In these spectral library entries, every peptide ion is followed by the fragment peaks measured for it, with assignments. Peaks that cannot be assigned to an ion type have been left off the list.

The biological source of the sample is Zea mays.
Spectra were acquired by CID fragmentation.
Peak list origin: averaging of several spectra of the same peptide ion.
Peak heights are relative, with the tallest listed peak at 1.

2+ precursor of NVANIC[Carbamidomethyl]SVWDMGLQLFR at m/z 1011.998
285.152 [0.17] = b3
322.185 [0.27] = y2
399.192 [0.48] = b4
435.263 [0.38] = y3
459.192 [0.14] = internal ANIC[Carbamidomethyl]
484.279 [0.28] = a5
495.251 [0.35] = b5-NH3
512.275 [1.00] = b5
563.321 [0.57] = y4
655.270 [0.19] = b6-NH3
672.306 [0.35] = b6
733.426 [0.71] = y6
759.333 [0.27] = b7
840.388 [0.46] = b8-H2O
841.376 [0.42] = b8-NH3
858.395 [0.50] = b8
864.466 [0.47] = y7
905.431 [0.34] = y15++
905.929 [0.46] = y15++ iso1
979.484 [0.38] = y8
980.492 [0.42] = y8 iso1
1003.477 [0.33] = precursor-NH3++
1165.565 [0.82] = y9
1351.678 [0.16] = y11
1352.672 [0.22] = y11 iso1
1511.698 [0.27] = y12
Certainty: 99%

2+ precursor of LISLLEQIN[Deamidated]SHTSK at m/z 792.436
296.191 [0.41] = b3-H2O
399.289 [0.13] = a4
409.277 [0.25] = b4-H2O
427.286 [0.29] = b4
443.241 [0.16] = internal SLLE
472.246 [0.19] = y4
512.371 [0.09] = a5
540.367 [0.14] = b5
559.279 [0.29] = y5
635.828 [0.08] = y11++
670.823 [0.09] = y12-NH3++
674.297 [1.00] = y6
679.341 [0.54] = y12++
735.883 [0.17] = y13++
736.388 [0.18] = y13++ iso1
783.428 [0.26] = precursor-H2O++
783.922 [0.36] = precursor-NH3++
787.390 [0.49] = y7
797.464 [0.57] = b7
915.442 [0.67] = y8
1025.560 [0.09] = b9
1026.488 [0.12] = y9-H2O
1027.454 [0.14] = y9-NH3
1044.486 [0.73] = y9
1157.570 [0.36] = y10
1270.649 [0.14] = y11
1339.661 [0.10] = y12-H2O
1357.673 [0.12] = y12
Certainty: 99%